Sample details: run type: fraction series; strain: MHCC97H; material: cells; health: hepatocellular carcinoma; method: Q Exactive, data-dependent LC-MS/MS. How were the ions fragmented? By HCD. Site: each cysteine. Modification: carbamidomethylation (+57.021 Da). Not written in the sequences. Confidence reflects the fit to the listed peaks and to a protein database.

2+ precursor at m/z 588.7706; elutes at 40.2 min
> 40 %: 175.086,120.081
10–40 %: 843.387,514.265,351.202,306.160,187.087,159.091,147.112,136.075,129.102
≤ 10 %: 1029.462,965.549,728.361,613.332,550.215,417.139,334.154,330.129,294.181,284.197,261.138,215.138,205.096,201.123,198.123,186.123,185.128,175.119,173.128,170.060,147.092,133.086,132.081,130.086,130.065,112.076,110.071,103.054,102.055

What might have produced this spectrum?
FWDDVYGFK
How sure: 0.99
Other candidates: -

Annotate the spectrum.
147.112: y1, 294.181: y2, 351.202: y3, 514.265: y4, 613.332: y5, 728.361: y6, 843.387: y7, 1029.462: y8, 334.154: b2, 129.102: y1-H2O, 130.086: y1-NH3, 306.160: a2, 205.096: internal GF, 330.129: internal DDV, 417.139: internal WDD, 120.081: immonium F, 136.075: immonium Y, 159.091: immonium W

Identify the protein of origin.
Protein arginine N-methyltransferase 3 (PRMT3, O60678), residues 382 to 390.

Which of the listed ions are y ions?
y1, y2, y3, y4, y5, y6, y7 and y8.